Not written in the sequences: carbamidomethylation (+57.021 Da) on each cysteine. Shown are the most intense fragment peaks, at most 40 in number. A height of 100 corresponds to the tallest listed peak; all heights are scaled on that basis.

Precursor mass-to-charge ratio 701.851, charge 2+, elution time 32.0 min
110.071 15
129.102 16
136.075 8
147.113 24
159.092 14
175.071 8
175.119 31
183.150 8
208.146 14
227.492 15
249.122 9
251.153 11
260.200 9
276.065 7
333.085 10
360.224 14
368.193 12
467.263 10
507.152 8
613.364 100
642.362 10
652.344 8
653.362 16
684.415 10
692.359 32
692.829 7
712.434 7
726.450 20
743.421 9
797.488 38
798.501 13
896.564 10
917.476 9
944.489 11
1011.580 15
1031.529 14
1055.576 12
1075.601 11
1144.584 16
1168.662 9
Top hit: SSGCDVALPGVNVK - high
Matched intensity: 46%
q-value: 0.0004
Taxon: Bos taurus
Observed mass: 1401.687 Da
Stretches of unproven order: G3-C4, P9-V11, N12-V13
Peak identities: y1-H2O+ = 129.102 | y1+ = 147.113 | b2+ = 175.071 | int(GCD) = 333.085 | y3+ = 360.224 | int(PGVN) = 368.193 | int(PGVNV) = 467.263 | b5+ = 507.152 | y6+ = 613.364 | y7+ = 726.450 | y8+ = 797.488 | y9+ = 896.564 | y10+ = 1011.580

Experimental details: Derived from Bos taurus. Sample conditions: strain: Holstein; material: rumen epithelium. The proteins had been digested by trypsin. Acquired on Q Exactive HF with HCD.